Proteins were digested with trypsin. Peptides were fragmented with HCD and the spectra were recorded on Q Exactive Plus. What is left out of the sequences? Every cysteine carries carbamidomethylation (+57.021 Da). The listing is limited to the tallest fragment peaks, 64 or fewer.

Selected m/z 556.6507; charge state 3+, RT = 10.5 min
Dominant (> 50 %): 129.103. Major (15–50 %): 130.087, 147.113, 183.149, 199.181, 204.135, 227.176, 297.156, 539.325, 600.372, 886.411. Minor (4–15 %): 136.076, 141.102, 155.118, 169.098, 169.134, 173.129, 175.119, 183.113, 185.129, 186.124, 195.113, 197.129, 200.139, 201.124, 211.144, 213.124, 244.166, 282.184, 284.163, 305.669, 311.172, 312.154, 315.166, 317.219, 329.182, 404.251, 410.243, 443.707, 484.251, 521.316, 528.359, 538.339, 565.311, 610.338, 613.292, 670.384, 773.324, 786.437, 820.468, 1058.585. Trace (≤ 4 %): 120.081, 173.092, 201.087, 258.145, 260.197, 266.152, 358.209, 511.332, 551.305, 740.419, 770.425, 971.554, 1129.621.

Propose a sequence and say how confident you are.
KAEPLASGKGEPVSLGK
Conf.: 99%

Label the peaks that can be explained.
129.103 y1-H2O+, 204.135 y2+, 147.113 y1+, 600.372 y6+, 297.156 KGE-H2O internal, 539.325 b5+, 130.087 y1-NH3+, 186.124 y2-H2O+, 404.251 y4+, 786.437 y8+, 670.384 y14++, 183.113 b2-NH3+, 317.219 y3+, 282.184 PLA internal, 329.182 b3+, 311.172 b3-H2O+, 315.166 KGE internal, 312.154 b3-NH3+, 284.163 PVS internal, 200.139 b2+, 1058.585 y11+, 565.311 y12++, 1129.621 y12+, 258.145 SLG internal, 770.425 y16++, 971.554 y10+, 266.152 PVS-H2O internal

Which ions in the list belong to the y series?
y1, y2, y3, y4, y6, y8, y10, y11, y12, y14 and y16.

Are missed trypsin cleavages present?
Yes, 2: after K1 and K9.